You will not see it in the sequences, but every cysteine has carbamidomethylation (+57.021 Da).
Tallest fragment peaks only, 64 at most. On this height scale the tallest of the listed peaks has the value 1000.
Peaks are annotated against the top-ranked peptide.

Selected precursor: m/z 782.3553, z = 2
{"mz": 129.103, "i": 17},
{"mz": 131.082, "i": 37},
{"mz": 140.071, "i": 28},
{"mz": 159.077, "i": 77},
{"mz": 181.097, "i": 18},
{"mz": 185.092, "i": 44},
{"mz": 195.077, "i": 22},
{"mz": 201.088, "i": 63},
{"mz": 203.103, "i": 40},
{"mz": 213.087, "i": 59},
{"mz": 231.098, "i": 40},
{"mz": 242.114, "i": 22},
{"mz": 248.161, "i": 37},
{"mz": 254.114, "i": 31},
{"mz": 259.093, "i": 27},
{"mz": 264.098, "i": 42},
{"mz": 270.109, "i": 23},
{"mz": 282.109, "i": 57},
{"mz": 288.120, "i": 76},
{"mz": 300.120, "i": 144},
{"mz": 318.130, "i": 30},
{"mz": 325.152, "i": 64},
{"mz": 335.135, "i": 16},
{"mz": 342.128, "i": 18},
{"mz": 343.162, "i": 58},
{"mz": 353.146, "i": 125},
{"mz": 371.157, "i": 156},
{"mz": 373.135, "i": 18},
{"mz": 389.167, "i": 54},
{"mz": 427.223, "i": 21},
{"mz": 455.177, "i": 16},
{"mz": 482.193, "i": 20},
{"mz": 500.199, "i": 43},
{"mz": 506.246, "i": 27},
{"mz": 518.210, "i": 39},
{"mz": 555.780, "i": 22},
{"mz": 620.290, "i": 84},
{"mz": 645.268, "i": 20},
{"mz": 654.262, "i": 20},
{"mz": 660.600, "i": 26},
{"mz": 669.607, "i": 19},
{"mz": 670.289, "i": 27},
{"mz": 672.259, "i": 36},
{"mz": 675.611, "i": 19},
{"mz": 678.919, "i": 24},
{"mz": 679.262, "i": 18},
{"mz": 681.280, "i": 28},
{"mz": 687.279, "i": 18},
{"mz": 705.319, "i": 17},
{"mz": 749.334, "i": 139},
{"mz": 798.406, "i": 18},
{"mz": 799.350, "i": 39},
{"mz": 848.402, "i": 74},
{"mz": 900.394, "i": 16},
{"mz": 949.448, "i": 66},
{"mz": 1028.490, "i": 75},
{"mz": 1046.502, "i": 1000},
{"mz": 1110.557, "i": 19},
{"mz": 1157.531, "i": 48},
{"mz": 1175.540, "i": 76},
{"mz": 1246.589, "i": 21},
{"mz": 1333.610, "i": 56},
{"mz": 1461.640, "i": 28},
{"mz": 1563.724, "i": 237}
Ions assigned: y2 (248.161), y4 (506.246), y5 (620.290), y6 (749.334), y7 (848.402), y8 (949.448), y9 (1046.502), y10 (1175.540), y11 (1246.589), y12 (1333.610), b2 (231.098), b3 (318.130), b4 (389.167), b5 (518.210), y1-18 (129.103), y9-18 (1028.490), y10-18 (1157.531), b2-18 (213.087), b3-18 (300.120), b4-18 (371.157), b5-18 (500.199), a2 (203.103), internal SA-28 (131.082), internal SA (159.077), internal AE (201.088), internal EE (259.093), internal SAE-18 (270.109), internal SAE (288.120), internal VEN-18 (325.152), internal VEN (343.162), internal ENE (373.135)
Plausible peptides: {"ETSAEPTVENEETK": 0.99}
Modified residues: none; Formula: C63H102N16O30; Calculated monoisotopic mass: 1562.6948 Da; Precursor mass error: +0.8 ppm; Share of listed intensity explained: 71%; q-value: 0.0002; Protein match: AMP-activated protein kinase glycogen-binding domain-containing protein (SMACR_07073, A0A8S8ZLW7); Protein positions: 330-343; Neutral mass: 1562.696 Da

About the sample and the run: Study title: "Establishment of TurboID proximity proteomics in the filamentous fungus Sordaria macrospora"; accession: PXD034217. Organism: Sordaria macrospora. The sample: material: mycelium; medium: Sordaria Westergaard's medium with 50 nM biotin and 40 mg/L arginine; time: 4 days growth; treatment: biotin boost 10 µM, 30 min; extract: biotin affinity purification (Strep-Tactin). Cleaved with trypsin. Spectrometer: Q Exactive HF. The software merged each recognised isotope cluster into one peak at charge 1.